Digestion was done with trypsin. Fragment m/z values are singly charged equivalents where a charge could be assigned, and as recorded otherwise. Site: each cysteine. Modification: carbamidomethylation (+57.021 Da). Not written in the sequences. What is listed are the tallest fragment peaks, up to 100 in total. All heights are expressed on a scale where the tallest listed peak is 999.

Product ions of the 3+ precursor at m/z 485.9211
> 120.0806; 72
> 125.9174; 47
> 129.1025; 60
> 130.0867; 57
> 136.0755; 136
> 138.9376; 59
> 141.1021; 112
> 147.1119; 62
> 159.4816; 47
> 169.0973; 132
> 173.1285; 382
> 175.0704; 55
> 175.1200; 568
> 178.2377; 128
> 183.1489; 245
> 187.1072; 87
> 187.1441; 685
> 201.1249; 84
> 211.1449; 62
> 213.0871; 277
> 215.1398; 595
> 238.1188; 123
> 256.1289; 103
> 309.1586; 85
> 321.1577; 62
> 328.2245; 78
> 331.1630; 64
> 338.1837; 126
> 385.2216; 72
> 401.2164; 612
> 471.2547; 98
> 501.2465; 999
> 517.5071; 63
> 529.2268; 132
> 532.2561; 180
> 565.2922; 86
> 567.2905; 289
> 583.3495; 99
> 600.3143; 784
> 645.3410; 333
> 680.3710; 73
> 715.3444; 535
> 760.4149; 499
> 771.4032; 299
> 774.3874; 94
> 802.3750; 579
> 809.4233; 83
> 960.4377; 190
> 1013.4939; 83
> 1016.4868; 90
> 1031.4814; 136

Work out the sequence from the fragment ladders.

Precursor record: m/z 485.9211 | charge 3+ | neutral mass 1454.741 Da.

y ladder, read from the C-terminal end, beginning with water plus a proton (19.018):
y1 175.1200: +156.1022 = R
y2 338.1837: +163.0637 = Y
y3 501.2465: +163.0628 = Y
y4 600.3143: +99.0678 = V
y5 715.3444: +115.0301 = D
y6 802.3750: +87.0306 = S
y8 960.4377: +158.0627 = a gap, perhaps A + S, or G + T
y9 1031.4814: +71.0437 = A
Remaining mass between the last y ion and MH+: 424.27 = a gap (residues unknown)

b series | from N-terminus | start H+ (1.007):
b2 215.1398: +214.1325 = a gap, perhaps L/I + T
b3 328.2245: +113.0847 = L/I
b 583.3495: +255.1250 = a gap (residues unknown)

b 328.2245 plus y 1031.4814 differs from the neutral mass plus two protons by 97.05 = P
b 583.3495 plus y 960.4377 differs from the neutral mass plus two protons by 87.03 = S
b 583.3495 plus y 802.3750 differs from the neutral mass plus two protons by 71.03 = A

Partial sequence: <gap 214.1325>LPASASDVYYR. Leu and Ile weigh the same, so both are written L.

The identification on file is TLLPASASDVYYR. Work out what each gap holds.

214.1325 Da is TL, whose residues add up to 214.132.
The peptide's calculated mass is 1454.741 Da.

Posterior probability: 99%
Explained peaks: immonium Y (136.08); int. PA-CO (141.10); int. PA (169.10); y(1)+ (175.12); int. LP-CO (183.15); a(2)+ (187.14); int. LP (211.14); b(2)+ (215.14); int. PAS-H2O (238.12); int. PAS (256.13); y(2)-NH3+ (321.16); b(3)+ (328.22); y(2)+ (338.18); y(3)+ (501.25); int. PASASD (529.23); b(6)+ (583.35); y(4)+ (600.31); y(5)+ (715.34); y(6)+ (802.38); y(8)+ (960.44); y(9)+ (1031.48)